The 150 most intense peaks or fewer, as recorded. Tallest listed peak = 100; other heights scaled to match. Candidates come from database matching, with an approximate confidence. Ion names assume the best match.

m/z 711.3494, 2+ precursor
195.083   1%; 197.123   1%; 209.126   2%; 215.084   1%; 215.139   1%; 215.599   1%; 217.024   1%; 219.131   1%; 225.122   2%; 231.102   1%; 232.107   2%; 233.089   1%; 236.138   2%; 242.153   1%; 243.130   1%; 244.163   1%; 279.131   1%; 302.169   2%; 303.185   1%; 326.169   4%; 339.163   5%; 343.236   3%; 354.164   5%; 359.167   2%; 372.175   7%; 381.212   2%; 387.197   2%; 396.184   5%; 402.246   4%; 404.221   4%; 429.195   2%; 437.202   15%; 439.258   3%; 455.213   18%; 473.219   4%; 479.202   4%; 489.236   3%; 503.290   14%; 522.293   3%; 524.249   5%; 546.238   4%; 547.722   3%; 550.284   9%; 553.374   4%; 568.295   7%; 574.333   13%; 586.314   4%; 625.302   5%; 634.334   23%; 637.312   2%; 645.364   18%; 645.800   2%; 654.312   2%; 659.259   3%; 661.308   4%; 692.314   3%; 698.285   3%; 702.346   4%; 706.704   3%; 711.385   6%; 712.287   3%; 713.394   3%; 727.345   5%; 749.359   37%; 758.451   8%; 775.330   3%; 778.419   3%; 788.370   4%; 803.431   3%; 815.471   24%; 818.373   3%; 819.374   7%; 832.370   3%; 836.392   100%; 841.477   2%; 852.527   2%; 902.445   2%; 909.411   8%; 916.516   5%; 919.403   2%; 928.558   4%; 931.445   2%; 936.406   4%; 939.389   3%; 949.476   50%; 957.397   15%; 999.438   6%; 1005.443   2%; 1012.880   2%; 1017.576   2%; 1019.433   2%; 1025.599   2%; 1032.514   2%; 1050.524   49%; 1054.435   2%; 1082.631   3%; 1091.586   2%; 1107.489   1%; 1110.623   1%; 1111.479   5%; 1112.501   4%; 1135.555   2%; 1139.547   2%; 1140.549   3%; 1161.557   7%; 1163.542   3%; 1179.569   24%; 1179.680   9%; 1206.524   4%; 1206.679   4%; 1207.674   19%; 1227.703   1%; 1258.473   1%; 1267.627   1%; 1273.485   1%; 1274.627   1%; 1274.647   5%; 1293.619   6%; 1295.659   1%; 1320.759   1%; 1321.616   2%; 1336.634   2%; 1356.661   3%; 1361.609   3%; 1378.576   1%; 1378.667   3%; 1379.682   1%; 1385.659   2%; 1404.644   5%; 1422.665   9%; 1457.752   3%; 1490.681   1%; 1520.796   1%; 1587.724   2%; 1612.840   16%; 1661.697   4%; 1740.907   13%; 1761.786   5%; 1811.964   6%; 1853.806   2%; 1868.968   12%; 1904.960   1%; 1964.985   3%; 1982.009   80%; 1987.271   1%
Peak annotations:
mz,ion
402.25,y4
503.29,y5 +T
634.33,y6 +M
749.36,y7 +D
836.39,y8 +S
949.48,y9 +L
1050.52,y10 +T
1179.57,y11 +E
243.13,b2 +EL
372.18,b3 +E
473.22,b4 +T
586.31,b5 +L
788.37,b7 +SD
919.40,b8 +M
818.37,y8-H2O
819.37,y8-NH3
1032.51,y10-H2O
1161.56,y11-H2O
1274.65,y12-H2O
225.12,b2-H2O
354.16,b3-H2O
455.21,b4-H2O
568.30,b5-H2O
215.14,a2
702.35,p-H2O 2+
302.17,int(TLS)
Peptide call: ELETLSDMTGGLR 99%
Molecular formula: C58H100N16O23S
Precursor error: -1.8 ppm
Intensity explained: 42%
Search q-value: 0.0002
Precursor neutral mass: 1420.684 Da

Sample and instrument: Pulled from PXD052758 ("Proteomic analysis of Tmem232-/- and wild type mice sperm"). The sample was taken from Mus musculus. Recorded for this sample: material: sperm from caudal epididymis; time: 8 weeks old; multiplexed genotypes: Tmem232 knockout and wild type. Protein cleavage by trypsin. Mass spectrometer used: timsTOF Pro. Fragments with a clear isotope pattern were recalculated as singly charged ions.